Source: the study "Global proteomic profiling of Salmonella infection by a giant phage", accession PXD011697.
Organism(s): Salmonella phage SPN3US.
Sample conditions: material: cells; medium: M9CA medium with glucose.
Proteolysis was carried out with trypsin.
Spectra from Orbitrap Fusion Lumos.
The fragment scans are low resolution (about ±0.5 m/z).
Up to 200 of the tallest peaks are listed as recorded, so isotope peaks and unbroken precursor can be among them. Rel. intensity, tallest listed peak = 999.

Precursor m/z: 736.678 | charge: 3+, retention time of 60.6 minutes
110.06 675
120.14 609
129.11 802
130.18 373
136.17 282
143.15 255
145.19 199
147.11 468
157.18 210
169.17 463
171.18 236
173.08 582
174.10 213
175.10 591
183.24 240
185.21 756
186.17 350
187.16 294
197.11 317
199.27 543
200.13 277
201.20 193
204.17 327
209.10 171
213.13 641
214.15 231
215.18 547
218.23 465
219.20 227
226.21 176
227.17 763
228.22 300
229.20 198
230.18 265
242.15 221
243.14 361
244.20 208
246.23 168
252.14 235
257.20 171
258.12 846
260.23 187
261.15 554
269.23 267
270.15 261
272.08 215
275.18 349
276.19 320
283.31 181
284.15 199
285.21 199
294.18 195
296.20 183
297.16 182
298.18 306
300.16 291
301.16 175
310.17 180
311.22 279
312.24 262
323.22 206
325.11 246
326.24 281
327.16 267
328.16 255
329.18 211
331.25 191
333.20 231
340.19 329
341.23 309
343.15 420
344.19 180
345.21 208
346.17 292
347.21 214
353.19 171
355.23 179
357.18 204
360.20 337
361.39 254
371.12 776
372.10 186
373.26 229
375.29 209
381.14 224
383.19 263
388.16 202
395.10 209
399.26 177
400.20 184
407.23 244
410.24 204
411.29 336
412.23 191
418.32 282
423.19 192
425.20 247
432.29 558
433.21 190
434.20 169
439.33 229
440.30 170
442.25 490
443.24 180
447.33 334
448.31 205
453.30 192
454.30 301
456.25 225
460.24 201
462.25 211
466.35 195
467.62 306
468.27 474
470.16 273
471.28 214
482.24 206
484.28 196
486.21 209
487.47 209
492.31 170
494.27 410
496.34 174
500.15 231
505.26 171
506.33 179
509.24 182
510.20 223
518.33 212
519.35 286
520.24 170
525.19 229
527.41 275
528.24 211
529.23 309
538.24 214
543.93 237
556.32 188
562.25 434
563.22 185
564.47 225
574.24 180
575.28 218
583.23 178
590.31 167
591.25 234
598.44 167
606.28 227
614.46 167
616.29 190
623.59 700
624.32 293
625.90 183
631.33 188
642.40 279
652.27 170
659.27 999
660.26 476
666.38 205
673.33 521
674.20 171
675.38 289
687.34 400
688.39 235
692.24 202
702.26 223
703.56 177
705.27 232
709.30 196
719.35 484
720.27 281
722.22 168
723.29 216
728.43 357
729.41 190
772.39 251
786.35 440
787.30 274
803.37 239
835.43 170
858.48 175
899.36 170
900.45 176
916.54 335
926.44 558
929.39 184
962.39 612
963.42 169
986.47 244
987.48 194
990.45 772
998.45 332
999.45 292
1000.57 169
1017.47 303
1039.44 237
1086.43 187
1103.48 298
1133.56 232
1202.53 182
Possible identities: {"LVMHMHNAFEPELPDNDAK": "99%"}
Molecular formula: C96H146N26O30S2
Calculated monoisotopic mass: 2207.0140 Da
Intensity explained: 16%
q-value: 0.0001
Neutral mass: 2207.012 Da
Ion assignments:
y1+ +K	147.11
y2+ +A	218.23
y3+ +D	333.20
y4+ +N	447.33
y5+ +D	562.25
y6+ +P	659.27
y7+ +L	772.39
y10++ +EPE	564.47
y12++ +AF	673.33
b2+ +LV	213.13
b7++	432.29
y1-H2O+	129.11
a2+	185.21
y9+ or y17++	998.45
immonium H	110.06
immonium F	120.14
y5+ isotope	563.22
y6+ isotope	660.26